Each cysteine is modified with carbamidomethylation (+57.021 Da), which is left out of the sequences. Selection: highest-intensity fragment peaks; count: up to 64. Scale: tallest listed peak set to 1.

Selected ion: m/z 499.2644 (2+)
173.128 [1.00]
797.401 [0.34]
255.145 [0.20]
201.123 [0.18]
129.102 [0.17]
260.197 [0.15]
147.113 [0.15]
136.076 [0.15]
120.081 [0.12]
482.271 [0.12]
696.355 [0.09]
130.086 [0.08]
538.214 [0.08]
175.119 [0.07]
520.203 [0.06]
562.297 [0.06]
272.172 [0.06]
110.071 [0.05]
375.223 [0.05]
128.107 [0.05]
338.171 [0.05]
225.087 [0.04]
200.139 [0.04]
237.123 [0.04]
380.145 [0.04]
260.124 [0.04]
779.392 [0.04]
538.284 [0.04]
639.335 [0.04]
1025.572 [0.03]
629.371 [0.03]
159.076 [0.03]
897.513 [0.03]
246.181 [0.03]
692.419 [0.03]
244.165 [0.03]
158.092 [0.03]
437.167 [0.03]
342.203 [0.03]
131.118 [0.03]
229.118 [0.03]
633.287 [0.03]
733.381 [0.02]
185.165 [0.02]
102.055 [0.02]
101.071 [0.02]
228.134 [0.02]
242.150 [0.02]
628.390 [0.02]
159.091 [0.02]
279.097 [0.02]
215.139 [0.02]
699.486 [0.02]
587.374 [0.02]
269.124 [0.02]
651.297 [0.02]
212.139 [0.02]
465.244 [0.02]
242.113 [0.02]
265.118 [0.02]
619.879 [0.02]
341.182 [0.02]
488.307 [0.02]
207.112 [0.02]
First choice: SITGTYDLK
Chance of being right: 99%
Calculated monoisotopic mass: 996.5128 Da
Cleavages seen: 7 of 8
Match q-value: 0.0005
Protein: Alpha-1-antitrypsin (SERPINA1, P01009)
Specificity: one end was not made by the enzyme
Order taken from the database: S1-I2
Marked peaks: 129.10 is y1-H2O; 130.09 is y1-NH3; 136.08 is imm(Y); 147.11 is y1; 159.08 is internal-TG; 173.13 is a2; 201.12 is b2; 215.14 is internal-IT; 229.12 is internal-DL; 237.12 is internal-TY-CO; 242.11 is internal-TGT-H2O; 260.12 is internal-TGT; 260.20 is y2; 265.12 is internal-TY; 279.10 is internal-YD; 341.18 is b4-H2O; 375.22 is y3; 380.15 is internal-TYD; 437.17 is internal-GTYD; 538.28 is y4; 639.34 is y5; 696.36 is y6; 779.39 is y7-H2O; 797.40 is y7

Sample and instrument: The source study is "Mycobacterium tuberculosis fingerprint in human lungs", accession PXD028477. Species listed for the study: Homo sapiens and Mycobacterium tuberculosis H37Rv. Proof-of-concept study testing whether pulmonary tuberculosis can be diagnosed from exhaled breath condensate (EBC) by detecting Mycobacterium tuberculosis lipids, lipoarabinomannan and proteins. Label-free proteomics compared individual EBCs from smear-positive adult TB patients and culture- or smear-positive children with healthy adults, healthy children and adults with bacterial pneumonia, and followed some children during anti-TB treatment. Conditions of this sample: material: exhaled breath condensate; extract: total protein, trypsin digest. Digestion was done with trypsin. Mass spectrometer: Q Exactive HF-X.